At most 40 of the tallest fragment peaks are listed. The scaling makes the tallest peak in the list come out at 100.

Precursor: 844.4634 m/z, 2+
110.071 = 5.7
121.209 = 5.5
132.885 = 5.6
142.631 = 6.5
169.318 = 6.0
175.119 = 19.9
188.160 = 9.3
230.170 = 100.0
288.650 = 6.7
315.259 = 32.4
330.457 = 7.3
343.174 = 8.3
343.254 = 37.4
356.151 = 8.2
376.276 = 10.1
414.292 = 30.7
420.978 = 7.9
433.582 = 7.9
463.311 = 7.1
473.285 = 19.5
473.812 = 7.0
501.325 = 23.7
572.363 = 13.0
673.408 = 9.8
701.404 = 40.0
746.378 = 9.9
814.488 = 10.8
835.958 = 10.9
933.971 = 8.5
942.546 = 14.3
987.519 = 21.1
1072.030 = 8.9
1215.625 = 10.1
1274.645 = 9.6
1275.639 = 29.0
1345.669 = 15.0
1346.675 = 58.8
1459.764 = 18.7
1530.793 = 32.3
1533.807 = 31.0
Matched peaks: {"y1": 175.119, "y4": 473.285, "y7": 746.378, "y9": 987.519, "y12": 1274.645, "y13": 1345.669, "b1": 343.254, "b2": 414.292, "b3": 501.325, "b4": 572.363, "b5": 701.404, "b6": 814.488, "b7": 942.546, "y3-NH3": 343.174, "a1": 315.259, "a5": 673.408, "p-NH3 2+": 835.958, "whole tag": 230.170}
Call: [+229.1629]-LASAELQGSELQGR, near certain, 99%
Molecular formula: C68[13C]4H123N20[15N]O25
Theoretical neutral mass: 1686.9104 Da
Error: +1.1 ppm
Bonds covered: 9 of 13
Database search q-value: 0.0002
Source protein: Basal cell adhesion molecule (BCAM, A0A8C0RAP6)
Protein positions: 78-91
Protein's organism: Canis lupus
Order not fixed by the main ion series: G8-E10, L11-G13

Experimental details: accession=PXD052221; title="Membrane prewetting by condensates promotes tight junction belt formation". Source species: Canis lupus familiaris. Sample conditions: strain: MDCK-II. Cleavage enzyme: trypsin. Analysis was carried out on Orbitrap Fusion Lumos.